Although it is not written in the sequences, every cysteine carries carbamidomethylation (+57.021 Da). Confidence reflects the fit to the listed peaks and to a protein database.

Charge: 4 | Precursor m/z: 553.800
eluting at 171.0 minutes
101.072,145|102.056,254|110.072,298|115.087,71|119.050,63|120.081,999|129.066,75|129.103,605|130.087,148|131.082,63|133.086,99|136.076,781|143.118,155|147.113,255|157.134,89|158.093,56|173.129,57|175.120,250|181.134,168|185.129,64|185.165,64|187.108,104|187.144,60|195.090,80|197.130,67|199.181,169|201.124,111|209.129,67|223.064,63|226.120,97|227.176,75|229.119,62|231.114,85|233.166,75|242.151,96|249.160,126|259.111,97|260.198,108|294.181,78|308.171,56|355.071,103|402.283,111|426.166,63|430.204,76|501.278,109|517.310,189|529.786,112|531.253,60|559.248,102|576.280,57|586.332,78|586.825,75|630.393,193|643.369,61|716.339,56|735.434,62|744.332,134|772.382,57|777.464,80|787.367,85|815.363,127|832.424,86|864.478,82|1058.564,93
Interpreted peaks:
- y1 +K, 147.113
- y2 +L, 260.198
- y6, 735.434
- y7 +E, 864.478
- y8^2+ +H, 501.278
- y9 +G, 1058.564
- y9^2+, 529.786
- y10^2+ +L, 586.332
- b3^2+ +SAR, 158.093
- b4 +D, 430.204
- b5 +E, 559.248
- b7 +QG, 744.332
- b8 +A, 815.363
- y1-18, 129.103
- y1-17, 130.087
- a2, 131.082
- a5, 531.253
- a8, 787.367
- int(GAL), 242.151
- int(LGH), 308.171
- Imm-Q, 101.072
- Imm-E, 102.056
- Imm-H, 110.072
- Imm-F, 120.081
Sequences that fit: {"SARDEQGALLLGHELQSFLK": 0.99}
PTMs: none | Molecular formula: C97H158N28O31 | Protein: HMG domain-containing protein 4 (HMGXB4, Q9UGU5) | Position in protein: 227-246

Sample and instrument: The sample was obtained from Homo sapiens. Recorded for this sample: material: peripheral blood mononuclear cells; treatment: untreated control; extract: nuclear proteins; method: Q Exactive LC-MS/MS. Proteolysis: trypsin. The fragments were produced by HCD.